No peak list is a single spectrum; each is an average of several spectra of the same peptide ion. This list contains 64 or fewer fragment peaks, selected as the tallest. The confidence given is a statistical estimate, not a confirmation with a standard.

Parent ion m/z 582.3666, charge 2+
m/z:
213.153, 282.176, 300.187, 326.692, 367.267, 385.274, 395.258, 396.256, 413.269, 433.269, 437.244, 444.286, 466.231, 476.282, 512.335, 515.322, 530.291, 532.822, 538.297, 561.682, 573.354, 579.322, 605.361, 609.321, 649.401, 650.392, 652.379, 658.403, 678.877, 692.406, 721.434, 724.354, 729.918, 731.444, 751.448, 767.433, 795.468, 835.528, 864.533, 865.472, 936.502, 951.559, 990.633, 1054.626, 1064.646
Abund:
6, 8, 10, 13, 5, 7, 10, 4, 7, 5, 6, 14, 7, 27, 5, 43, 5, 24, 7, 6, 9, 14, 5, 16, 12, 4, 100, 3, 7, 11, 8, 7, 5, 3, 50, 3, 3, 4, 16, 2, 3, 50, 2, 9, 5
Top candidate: VLSLVHAVLGR
Posterior probability: 99%
PTMs: none
Formula: C53H94N16O13
Explained intensity: 75%
Bonds covered: 7 of 10
Assignments:
b2	213.153
b3-H2O	282.176
b3	300.187
y6(2+)	326.692
a4	385.274
b4-H2O	395.258
b4-H2O M+1	396.256
b4	413.269
internal SLVH	437.244
y4	444.286
y9(2+)	476.282
b5	512.335
y5	515.322
y10(2+)	532.822
parent-H2O(2+)	573.354
b6	649.401
y6	652.379
y7	751.448
y8	864.533
y9	951.559
y10	1064.646

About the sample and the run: Derived from Zea mays. Fragmentation: CID.